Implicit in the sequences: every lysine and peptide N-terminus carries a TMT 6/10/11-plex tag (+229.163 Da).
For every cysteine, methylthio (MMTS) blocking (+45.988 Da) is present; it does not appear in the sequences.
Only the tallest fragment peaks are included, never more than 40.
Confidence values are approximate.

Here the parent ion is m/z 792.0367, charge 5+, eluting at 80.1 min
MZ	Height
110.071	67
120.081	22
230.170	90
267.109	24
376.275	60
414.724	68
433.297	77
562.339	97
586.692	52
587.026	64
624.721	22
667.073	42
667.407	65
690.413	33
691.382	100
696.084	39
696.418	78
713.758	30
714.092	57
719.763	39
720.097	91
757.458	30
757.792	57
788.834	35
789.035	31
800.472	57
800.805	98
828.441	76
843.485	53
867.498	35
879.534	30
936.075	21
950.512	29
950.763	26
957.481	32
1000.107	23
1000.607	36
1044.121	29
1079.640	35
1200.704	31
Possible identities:
1) KQ[+0.9840]LEAEKLELQSALEEAEASLEHEEGK, 90%
Monoisotopic mass: 3955.1449 Da
Precursor mass error: +0.6 ppm
Matched intensity: 79%
Protein: Myosin-7 (Myh7, Q91Z83)
Residues: 1531-1557
Species: Mus musculus
Measured neutral mass: 3955.147 Da
Peak assignments:
ion	m/z
imm(H)	110.071
whole tag	230.170
internal EH	267.109
y1	376.275
y5^2	414.724
y2	433.297
y3	562.339
b9^3	586.692
b9^3+i	587.026
b11^3	667.073
b11^3+i	667.407
y4	691.382
b12^3	696.084
b12^3+i	696.418
b13^3	719.763
b13^3+i	720.097
b14^3	757.458
b14^3+i	757.792
b15^3	800.472
b15^3+i	800.805
y5	828.441
b16^3	843.485
b9^2	879.534
b10^2	936.075
y6	957.481
b11^2	1000.107
b11^2+i	1000.607

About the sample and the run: The sample was sourced from Mus musculus. Experimental condition: strain: C57BL/6J; material: quadriceps muscle; extract: TiO2 phosphopeptide enrichment (acetyl-lysine flow-through); sex: female; mixed groups: young, aged, aged + Corylin, pooled reference. Digestion of the proteins employed trypsin. Spectra were acquired on Orbitrap Fusion Lumos.